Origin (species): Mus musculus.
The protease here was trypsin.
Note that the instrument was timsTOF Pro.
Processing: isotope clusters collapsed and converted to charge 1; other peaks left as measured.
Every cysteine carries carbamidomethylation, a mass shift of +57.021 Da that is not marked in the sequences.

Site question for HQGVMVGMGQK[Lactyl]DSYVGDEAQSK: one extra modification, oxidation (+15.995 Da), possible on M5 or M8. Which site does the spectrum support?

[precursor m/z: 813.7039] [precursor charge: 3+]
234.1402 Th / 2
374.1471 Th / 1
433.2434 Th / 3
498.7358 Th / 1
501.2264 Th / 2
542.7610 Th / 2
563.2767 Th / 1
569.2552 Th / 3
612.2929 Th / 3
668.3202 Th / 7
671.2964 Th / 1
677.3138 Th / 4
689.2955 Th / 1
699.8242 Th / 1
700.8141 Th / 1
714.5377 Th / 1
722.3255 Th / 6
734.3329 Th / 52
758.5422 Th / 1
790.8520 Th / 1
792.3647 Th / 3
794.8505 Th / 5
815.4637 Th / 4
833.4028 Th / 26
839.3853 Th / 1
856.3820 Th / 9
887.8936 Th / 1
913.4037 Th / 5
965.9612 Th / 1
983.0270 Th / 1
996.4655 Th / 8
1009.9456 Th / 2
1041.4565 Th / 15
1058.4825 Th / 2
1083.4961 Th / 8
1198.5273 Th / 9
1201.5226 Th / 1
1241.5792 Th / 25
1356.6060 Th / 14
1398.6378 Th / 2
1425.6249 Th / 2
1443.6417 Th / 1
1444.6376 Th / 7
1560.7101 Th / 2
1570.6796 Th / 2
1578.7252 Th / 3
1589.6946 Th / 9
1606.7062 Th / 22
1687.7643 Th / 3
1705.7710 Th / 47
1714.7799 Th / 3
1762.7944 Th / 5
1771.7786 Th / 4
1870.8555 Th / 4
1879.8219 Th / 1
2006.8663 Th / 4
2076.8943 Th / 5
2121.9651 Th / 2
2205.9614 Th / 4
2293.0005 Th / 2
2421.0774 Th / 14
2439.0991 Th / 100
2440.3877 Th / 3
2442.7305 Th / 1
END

Fits M5, not M8: b6 at 668.3202, y16 at 1771.7786 and y17 at 1870.8555. The modified site is M5, giving HQGVM[Oxidation]VGMGQK[Lactyl]DSYVGDEAQSK.

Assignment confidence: good, 90%
Annotated peaks:
2439.0991 → precursor
734.3329 → y7
1705.7710 → b15
833.4028 → y8
1241.5792 → b11
1606.7062 → b14
1041.4565 → b10
1356.6060 → b12
1198.5273 → y11
856.3820 → b8
1083.4961 → y10
996.4655 → y9
668.3202 → b6
722.3255 → b13++
794.8505 → b14-H2O++
1762.7944 → b16
913.4037 → b9
677.3138 → y6
2006.8663 → b18
2205.9614 → b20
1870.8555 → y17
1771.7786 → y16
792.3647 → y14++
1687.7643 → b15-H2O
569.2552 → b5
612.2929 → b11-H2O++
433.2434 → y4
1398.6378 → y12
1425.6249 → b13-H2O
2293.0005 → b21
498.7358 → y9++
699.8242 → y12++
1443.6417 → b13
374.1471 → int GMGQ